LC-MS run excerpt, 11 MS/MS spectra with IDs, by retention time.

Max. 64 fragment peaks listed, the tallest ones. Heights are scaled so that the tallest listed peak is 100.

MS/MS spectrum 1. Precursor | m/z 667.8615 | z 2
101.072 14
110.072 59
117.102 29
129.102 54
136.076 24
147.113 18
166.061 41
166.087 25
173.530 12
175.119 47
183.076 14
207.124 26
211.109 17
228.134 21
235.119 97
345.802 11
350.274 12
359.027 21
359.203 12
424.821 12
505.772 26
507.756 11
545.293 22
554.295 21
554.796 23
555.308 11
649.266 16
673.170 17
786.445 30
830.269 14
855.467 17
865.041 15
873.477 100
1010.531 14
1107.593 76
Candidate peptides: {"VQPHSAQAEVLR": 0.90}
Calculated mass: 1333.7102 Da; Mass error: -1.3 ppm; Source protein: Ribosome maturation factor RimM (rimM, Q7WHM0); Residues: 32-43
Marked peaks:
y1	175.12
y7	786.45
y8	873.48
y9	1010.53
y9^2+	505.77
y10	1107.59
y10^2+	554.30
b2	228.13
y8-H2O	855.47
y10-H2O^2+	545.29
b2-NH3	211.11
internal PH-CO	207.12
internal PH	235.12
imm Q	101.07
imm H	110.07
y10^2+ iso1	554.80

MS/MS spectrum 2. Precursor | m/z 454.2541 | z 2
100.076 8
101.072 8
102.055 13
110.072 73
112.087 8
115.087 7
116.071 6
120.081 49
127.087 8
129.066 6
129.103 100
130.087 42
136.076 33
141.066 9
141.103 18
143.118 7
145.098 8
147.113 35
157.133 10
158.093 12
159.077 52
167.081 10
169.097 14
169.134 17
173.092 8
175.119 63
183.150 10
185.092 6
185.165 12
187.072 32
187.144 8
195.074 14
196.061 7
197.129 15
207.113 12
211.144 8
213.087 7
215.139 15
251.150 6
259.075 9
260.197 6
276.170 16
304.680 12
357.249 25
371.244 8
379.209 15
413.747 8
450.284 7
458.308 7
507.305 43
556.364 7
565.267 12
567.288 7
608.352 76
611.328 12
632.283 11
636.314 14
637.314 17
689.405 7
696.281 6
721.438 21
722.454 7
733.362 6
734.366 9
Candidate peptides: {"DALTGFKR": 0.99}
Calculated mass: 906.4923 Da; Mass error: +1.5 ppm; Source protein: Receptor family ligand-binding protein (L490_4244, A0ABR4RI99); Residues: 172-179
Marked peaks:
y1	175.12
y3	450.28
y4	507.31
y5	608.35
y5^2+	304.68
y6	721.44
b2	187.07
y1-NH3	158.09
a2	159.08
imm R-NH3	112.09
imm F	120.08

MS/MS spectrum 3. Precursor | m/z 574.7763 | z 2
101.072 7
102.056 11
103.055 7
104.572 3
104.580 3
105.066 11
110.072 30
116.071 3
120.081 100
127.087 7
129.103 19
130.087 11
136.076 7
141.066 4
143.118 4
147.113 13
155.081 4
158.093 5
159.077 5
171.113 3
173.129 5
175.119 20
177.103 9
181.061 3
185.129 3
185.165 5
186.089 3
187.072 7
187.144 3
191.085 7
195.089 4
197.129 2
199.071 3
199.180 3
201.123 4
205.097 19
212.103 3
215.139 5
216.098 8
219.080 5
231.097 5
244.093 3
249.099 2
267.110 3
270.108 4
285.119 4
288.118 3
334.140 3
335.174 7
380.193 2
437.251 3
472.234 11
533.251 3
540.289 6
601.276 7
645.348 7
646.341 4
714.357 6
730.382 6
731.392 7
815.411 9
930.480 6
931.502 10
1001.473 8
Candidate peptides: {"FGETLEHGMK": 0.99}
Calculated mass: 1147.5332 Da; Mass error: +4.2 ppm; Source protein: Alanine--tRNA ligase (alaS, Q7WHL6); Residues: 363-372
Marked peaks:
y1	147.11
y3	335.17
y4	472.23
y5	601.28
y6	714.36
y7	815.41
y9	1001.47
b2	205.10
b3	334.14
y1-H2O	129.10
y1-NH3	130.09
a2	177.10
internal GE-CO	159.08
internal GE	187.07
internal TL-CO	187.14
internal HG	195.09
internal TL-H2O	197.13
internal TL	215.14
internal ET	231.10
internal EH-H2O	249.10
internal EH	267.11
internal GET-H2O	270.11
internal GET	288.12
internal LEH	380.19
imm E	102.06
imm H	110.07
imm F	120.08

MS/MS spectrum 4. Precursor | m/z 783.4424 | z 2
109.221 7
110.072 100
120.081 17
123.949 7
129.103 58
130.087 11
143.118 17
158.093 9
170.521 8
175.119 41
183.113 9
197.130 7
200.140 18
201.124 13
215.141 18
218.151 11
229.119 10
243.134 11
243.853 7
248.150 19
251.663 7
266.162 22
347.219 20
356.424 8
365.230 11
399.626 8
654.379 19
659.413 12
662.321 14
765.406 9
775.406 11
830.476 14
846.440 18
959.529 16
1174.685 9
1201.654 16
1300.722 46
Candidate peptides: {"HKVELIAIGNGTASR": 0.99}
Calculated mass: 1564.8685 Da; Mass error: +1.1 ppm; Source protein: Protein tex (tex, A0ABR4RHD6); Residues: 406-420
Marked peaks:
y1	175.12
y7	662.32
y8	775.41
y9	846.44
y10	959.53
y12	1201.65
y13	1300.72
b2	266.16
b3	365.23
y1-NH3	158.09
b2-H2O	248.15
b3-H2O	347.22
internal VE-CO	201.12
internal EL-CO	215.14
internal VE	229.12
internal EL	243.13
imm H	110.07

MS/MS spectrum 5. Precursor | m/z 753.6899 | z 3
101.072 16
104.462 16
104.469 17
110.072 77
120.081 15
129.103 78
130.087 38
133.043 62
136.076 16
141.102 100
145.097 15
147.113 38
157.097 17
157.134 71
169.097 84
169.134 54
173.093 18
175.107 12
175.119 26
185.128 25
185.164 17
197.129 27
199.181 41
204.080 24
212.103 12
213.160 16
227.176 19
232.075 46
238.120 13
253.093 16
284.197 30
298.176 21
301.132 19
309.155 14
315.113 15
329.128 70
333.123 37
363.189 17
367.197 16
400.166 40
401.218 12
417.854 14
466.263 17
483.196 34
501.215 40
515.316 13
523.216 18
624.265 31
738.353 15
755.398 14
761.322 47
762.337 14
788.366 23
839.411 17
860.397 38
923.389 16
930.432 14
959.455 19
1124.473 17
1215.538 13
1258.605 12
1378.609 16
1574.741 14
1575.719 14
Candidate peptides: {"ALPAC[+57.0215]ATPVTNGM[+15.9949]VVHTC[+57.0215]SEK": 0.99}
Calculated mass: 2258.0494 Da; Mass error: -0.7 ppm; Source protein: NADH-quinone oxidoreductase (nuoG, A0ABR4RKZ8); Residues: 58-78
Marked peaks:
y1	147.11
y3	363.19
y4	523.22
y5	624.27
y6	761.32
y7	860.40
y8	959.46
y12	1378.61
y14	1574.74
b2	185.13
y1-H2O	129.10
y1-NH3	130.09
y3-H2O^2+	173.09
a2	157.13
internal TPV	298.18
internal C[+57.0215]AT-H2O	315.11
internal PAC[+57.0215]	329.13
internal C[+57.0215]AT	333.12
internal PAC[+57.0215]A	400.17
internal PAC[+57.0215]AT	501.22
imm H	110.07
imm C(cam)	133.04

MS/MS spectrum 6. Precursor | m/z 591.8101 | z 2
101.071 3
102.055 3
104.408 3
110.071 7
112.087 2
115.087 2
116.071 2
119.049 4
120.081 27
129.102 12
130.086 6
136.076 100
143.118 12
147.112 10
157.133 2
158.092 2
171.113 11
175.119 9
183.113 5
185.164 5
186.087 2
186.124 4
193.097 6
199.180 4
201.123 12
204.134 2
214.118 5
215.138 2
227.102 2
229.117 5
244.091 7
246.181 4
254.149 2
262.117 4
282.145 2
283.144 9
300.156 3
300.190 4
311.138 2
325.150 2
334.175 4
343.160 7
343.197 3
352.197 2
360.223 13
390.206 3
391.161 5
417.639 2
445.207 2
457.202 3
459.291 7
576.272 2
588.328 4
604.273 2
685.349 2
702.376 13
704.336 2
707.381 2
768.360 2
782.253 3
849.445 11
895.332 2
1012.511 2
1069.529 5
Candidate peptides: {"LGYFNEVNVK": 0.99}
Calculated mass: 1181.6081 Da; Mass error: -2.1 ppm; Source protein: Outer membrane protein assembly factor BamA (bamA, A0ABR4RKG8); Residues: 397-406
Marked peaks:
y1	147.11
y2	246.18
y3	360.22
y4	459.29
y5	588.33
y6	702.38
y7	849.45
y8	1012.51
y9	1069.53
b2	171.11
b3	334.18
y1-H2O	129.10
y1-NH3	130.09
y3-NH3	343.20
y6-NH3	685.35
a2	143.12
internal VN-CO	186.12
internal EV-CO	201.12
internal VN	214.12
internal EV	229.12
internal NE	244.09
internal FN	262.12
internal YF-CO	283.14
internal YF	311.14
internal NEV-H2O	325.15
internal NEV	343.16
internal FNE	391.16
internal NEVN	457.20
imm E	102.06
imm F	120.08
imm Y	136.08

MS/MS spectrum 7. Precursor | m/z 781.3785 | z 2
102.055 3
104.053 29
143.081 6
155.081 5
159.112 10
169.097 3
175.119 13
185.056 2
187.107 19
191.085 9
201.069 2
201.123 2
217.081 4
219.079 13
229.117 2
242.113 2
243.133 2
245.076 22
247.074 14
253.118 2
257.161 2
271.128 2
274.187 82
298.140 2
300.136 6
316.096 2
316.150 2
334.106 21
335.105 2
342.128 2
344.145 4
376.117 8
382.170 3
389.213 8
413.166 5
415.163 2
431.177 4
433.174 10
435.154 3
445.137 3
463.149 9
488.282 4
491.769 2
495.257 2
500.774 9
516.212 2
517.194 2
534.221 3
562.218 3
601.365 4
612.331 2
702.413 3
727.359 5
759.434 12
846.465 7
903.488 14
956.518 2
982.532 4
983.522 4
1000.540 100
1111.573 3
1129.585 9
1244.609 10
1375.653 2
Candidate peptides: {"VSMDEPGSGTLVDVR": 0.99}
Calculated mass: 1560.7454 Da; Mass error: -1.9 ppm; Source protein: TRAP transporter solute receptor, TAXI family (L490_4785, A0ABR4RGU3); Residues: 140-154
Marked peaks:
y1	175.12
y2	274.19
y3	389.21
y4	488.28
y5	601.37
y6	702.41
y7	759.43
y8	846.47
y9	903.49
y10	1000.54
y10^2+	500.77
y11	1129.59
y12	1244.61
y13	1375.65
b2	187.11
b4	433.17
b5	562.22
y2-NH3	257.16
y10-H2O	982.53
y10-NH3	983.52
y10-H2O^2+	491.77
y11-H2O	1111.57
b2-H2O	169.10
b3-H2O	300.14
b4-H2O	415.16
a2	159.11
a5	534.22
internal PG	155.08
internal SM-CO	191.09
internal SM-H2O	201.07
internal DE-CO	217.08
internal SM	219.08
internal PGS	242.11
internal DE	245.08
internal MD	247.07
internal SMD-H2O	316.10
internal SMD	334.11
internal DEP	342.13
internal MDE	376.12
internal SMDE	463.15
imm E	102.06
imm M	104.05

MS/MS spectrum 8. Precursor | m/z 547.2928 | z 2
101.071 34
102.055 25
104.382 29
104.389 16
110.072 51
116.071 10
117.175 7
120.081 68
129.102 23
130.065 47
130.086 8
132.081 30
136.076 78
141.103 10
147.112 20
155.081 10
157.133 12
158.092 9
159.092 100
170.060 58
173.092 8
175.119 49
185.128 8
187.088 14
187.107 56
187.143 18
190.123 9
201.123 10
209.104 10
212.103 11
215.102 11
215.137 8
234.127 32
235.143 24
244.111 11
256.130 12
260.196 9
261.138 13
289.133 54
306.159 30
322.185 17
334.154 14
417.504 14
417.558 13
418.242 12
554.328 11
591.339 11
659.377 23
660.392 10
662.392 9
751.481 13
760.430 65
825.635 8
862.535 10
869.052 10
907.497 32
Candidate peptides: {"WFTLQATAR": 0.99}
Calculated mass: 1092.5716 Da; Mass error: -0.5 ppm; Source protein: Aminopeptidase N (pepN, A0ABR4REB6); Residues: 779-787
Marked peaks:
y1	175.12
y4	418.24
y6	659.38
y7	760.43
y8	907.50
b2	334.15
y1-NH3	158.09
a2	306.16
imm Q	101.07
imm F	120.08
imm W	159.09

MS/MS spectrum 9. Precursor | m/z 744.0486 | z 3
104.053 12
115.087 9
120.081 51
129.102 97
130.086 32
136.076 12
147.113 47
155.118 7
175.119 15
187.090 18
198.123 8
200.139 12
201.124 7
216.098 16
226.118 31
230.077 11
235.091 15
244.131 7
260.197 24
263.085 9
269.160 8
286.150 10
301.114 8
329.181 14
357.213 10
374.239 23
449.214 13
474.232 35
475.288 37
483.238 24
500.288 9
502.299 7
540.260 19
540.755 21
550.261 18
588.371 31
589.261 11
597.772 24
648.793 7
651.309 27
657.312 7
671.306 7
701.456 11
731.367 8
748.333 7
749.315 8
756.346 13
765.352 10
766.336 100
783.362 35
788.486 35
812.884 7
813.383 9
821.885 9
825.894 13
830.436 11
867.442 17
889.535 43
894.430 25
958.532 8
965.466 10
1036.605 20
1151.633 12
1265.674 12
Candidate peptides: {"REYTTDKANDFTSILTNIK": 0.99}
Calculated mass: 2229.1277 Da; Mass error: -1.7 ppm; Source protein: Receptor family ligand-binding protein (L490_1822, A0ABR4RCL6); Residues: 231-249
Marked peaks:
y1	147.11
y2	260.20
y3	374.24
y4	475.29
y5	588.37
y6	701.46
y7	788.49
y8	889.54
y9	1036.61
y10	1151.63
y11	1265.67
b2	286.15
b3	449.21
b4	550.26
b5	651.31
b6	766.34
b7	894.43
b8	965.47
b8^2+	483.24
b9^2+	540.26
b10^2+	597.77
b11^2+	671.31
b13^2+	765.35
b14^2+	821.89
y1-H2O	129.10
y1-NH3	130.09
y3-NH3	357.21
b6-NH3	749.32
b8-H2O^2+	474.23
b10-NH3^2+	589.26
b13-H2O^2+	756.35
b14-H2O^2+	812.88
internal KA	200.14
internal SI	201.12
internal TN	216.10
internal ND	230.08
internal DK	244.13
internal AND	301.11
internal LTN	329.18
imm F	120.08
imm Y	136.08
b14-H2O^2+ iso1	813.38

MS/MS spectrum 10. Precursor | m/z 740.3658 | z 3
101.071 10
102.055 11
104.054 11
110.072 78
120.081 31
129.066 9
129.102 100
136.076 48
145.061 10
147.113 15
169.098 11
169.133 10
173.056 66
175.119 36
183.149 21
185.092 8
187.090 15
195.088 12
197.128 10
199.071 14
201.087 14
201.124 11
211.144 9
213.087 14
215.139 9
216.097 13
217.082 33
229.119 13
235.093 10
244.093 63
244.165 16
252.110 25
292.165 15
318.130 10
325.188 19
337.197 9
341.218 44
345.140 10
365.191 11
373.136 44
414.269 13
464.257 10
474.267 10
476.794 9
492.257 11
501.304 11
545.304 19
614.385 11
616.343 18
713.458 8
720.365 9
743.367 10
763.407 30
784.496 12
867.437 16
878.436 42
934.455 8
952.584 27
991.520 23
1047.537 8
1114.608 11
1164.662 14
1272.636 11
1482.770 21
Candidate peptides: {"DGAEIGGHPLSGHIDFAAAVER": 0.99}
Calculated mass: 2218.0767 Da; Mass error: -0.5 ppm; Source protein: Riboflavin synthase (ribE, A0ABR4RI44); Residues: 91-112
Marked peaks:
y1	175.12
y4	474.27
y5	545.30
y6	616.34
y7	763.41
y8	878.44
y9	991.52
y12	1272.64
y14	1482.77
y17^2+	867.44
b2	173.06
b3	244.09
b4	373.14
a2	145.06
a3	216.10
a4	345.14
internal GA-CO	101.07
internal GA	129.07
internal PL-CO	183.15
internal GH	195.09
internal AE	201.09
internal LS	201.12
internal PL	211.14
internal ID	229.12
internal GGH	252.11
internal IGGH	365.19
internal PLSGH	492.26
imm E	102.06
imm H	110.07
imm F	120.08

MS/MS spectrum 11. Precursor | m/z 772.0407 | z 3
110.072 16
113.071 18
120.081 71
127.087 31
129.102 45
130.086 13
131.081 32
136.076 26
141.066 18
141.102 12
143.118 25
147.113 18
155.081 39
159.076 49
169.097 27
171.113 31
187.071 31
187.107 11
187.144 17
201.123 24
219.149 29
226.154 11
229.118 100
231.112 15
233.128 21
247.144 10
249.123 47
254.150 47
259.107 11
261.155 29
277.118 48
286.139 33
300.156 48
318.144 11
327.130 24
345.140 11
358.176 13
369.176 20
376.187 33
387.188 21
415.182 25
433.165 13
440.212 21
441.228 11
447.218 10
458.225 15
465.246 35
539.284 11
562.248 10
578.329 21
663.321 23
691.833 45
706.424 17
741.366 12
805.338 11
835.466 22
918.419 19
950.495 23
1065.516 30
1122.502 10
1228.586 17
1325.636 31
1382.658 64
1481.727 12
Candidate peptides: {"GTLDAVEFVGPYDDEKLGFNK": 0.90}
Calculated mass: 2313.1165 Da; Mass error: -7.0 ppm; Source protein: ABC transporter, substrate-binding protein, family 7 (L490_4178, A0ABR4RIB3); Residues: 209-229
Marked peaks:
y1	147.11
y2	261.16
y2^2+	131.08
y4	465.25
y4^2+	233.13
y5	578.33
y6	706.42
y7	835.47
y8	950.50
y9	1065.52
y10	1228.59
y11	1325.64
y11^2+	663.32
y12	1382.66
y12^2+	691.83
y13	1481.73
y13^2+	741.37
b2	159.08
b4	387.19
b5	458.23
y1-H2O	129.10
y1-NH3	130.09
b2-H2O	141.07
b3-H2O	254.15
b4-H2O	369.18
b5-H2O	440.21
b6-H2O	539.28
internal GP-CO	127.09
internal AV-CO	143.12
internal GP	155.08
internal AV	171.11
internal DA	187.07
internal LD-CO	201.12
internal FV-CO	219.15
internal LD	229.12
internal FV	247.14
internal EF-CO	249.12
internal EF-H2O	259.11
internal EF	277.12
internal DAV	286.14
internal LDA	300.16
internal GPY	318.14
internal VEF-H2O	358.18
internal VEF	376.19
internal DAVE	415.18
imm F	120.08
imm Y	136.08

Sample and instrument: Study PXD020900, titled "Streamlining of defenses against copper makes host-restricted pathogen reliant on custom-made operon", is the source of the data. Species of origin: Bordetella bronchiseptica. Proteolytic enzyme: trypsin. Instrument for these spectra: Q Exactive.